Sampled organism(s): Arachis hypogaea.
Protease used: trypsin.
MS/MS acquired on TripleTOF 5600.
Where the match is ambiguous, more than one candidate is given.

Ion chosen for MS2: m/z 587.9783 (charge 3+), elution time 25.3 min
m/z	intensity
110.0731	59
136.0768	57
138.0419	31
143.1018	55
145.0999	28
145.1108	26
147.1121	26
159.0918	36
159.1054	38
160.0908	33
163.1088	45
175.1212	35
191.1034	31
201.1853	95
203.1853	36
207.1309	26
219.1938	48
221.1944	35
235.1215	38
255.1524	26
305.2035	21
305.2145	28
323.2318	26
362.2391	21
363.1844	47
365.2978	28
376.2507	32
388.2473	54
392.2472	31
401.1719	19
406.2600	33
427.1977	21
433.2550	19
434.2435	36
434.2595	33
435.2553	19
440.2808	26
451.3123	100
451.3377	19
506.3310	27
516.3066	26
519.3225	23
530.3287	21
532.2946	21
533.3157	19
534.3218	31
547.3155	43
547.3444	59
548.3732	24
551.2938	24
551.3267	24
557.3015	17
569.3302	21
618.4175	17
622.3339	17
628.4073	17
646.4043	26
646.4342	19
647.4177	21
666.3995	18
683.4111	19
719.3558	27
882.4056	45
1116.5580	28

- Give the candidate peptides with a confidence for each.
  1) [+304.2054]-ELVPHYLQDMGR	high

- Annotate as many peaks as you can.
  b2 547.34 | Imm-H 110.07 | Imm-Y 136.08 | y3 363.18 | y1 175.12 | b1 434.26 | a1 406.26 | cleaved tag 305.21 | y6 719.36 | a3 618.42 | b3-18 628.41

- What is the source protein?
  Guanine nucleotide exchange factor SPIKE 1 (Ahy_B05g076306, A0A444Z331), residues 690 to 701; the same sequence is also encoded elsewhere (other genes: 1).

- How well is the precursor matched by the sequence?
  We calculate m/z 587.9802, so the error is -3.2 ppm.

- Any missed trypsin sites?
  No missed cleavages.

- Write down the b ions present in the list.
  b1 and b2.